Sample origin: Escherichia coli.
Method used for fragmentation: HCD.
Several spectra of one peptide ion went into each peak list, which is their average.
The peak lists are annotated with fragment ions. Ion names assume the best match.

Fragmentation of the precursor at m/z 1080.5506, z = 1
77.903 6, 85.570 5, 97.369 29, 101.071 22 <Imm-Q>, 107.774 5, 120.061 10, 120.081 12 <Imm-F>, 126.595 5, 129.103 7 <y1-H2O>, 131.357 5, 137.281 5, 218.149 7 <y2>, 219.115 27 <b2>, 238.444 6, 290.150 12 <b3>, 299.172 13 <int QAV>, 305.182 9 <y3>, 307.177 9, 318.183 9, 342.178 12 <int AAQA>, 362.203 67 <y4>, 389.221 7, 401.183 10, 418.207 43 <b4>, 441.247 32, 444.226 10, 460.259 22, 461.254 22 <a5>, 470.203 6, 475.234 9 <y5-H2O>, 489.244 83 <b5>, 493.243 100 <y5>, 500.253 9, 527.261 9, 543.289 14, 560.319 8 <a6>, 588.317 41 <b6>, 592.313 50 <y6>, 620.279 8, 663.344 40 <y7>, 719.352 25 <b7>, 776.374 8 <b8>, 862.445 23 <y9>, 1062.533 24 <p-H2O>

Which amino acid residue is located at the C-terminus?
Lysine, K.

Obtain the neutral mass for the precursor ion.
The value is 1079.543 Da, the product of (m/z − 1.00728) and 1.

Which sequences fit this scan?
FAAQAVMGSAK
Assignment confidence: 99%

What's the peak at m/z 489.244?
m/z 489.244 = b5; the first 5 residues (FAAQA), charge 1+.

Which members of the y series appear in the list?
y2, y3, y4, y5, y6, y7 and y9.